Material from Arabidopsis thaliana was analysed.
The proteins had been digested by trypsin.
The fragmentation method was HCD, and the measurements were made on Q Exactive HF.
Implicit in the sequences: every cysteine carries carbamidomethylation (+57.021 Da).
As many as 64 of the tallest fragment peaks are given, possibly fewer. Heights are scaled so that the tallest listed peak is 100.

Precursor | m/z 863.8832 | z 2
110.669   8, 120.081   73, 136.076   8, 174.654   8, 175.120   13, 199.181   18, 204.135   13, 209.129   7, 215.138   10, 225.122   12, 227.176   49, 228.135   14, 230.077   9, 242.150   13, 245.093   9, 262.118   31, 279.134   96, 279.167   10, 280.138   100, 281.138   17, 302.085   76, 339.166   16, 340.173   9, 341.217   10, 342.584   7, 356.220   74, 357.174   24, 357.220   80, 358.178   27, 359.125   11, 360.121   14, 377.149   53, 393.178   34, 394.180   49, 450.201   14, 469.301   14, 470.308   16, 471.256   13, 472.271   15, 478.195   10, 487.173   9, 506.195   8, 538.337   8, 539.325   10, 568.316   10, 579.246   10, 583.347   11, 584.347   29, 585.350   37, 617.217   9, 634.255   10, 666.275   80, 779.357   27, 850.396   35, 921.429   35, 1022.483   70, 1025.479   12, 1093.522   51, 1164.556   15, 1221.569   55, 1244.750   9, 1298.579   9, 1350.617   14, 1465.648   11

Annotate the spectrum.
204.135,y2+ +GK
450.201,y4+ +MD
579.246,y5+ +E
666.275,y6+ +S
779.357,y7+ +I
850.396,y8+ +A
921.429,y9+ +A
1022.483,y10+ +T
1093.522,y11+ +A
1164.556,y12+ +A
1221.569,y13+ +G
1350.617,y14+ +E
1465.648,y15+ +D
262.118,b2+ +FN
377.149,b3+ +D
506.195,b4+ +E
634.255,b6+ +GA
245.093,b2-NH3+
360.121,b3-NH3+
617.217,b6-NH3+
478.195,a4+
120.081,immonium F

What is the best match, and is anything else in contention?
FNDEGAATAAISEMDGK
Conf.: near certain, 99%

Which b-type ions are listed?
b2, b3, b4 and b6.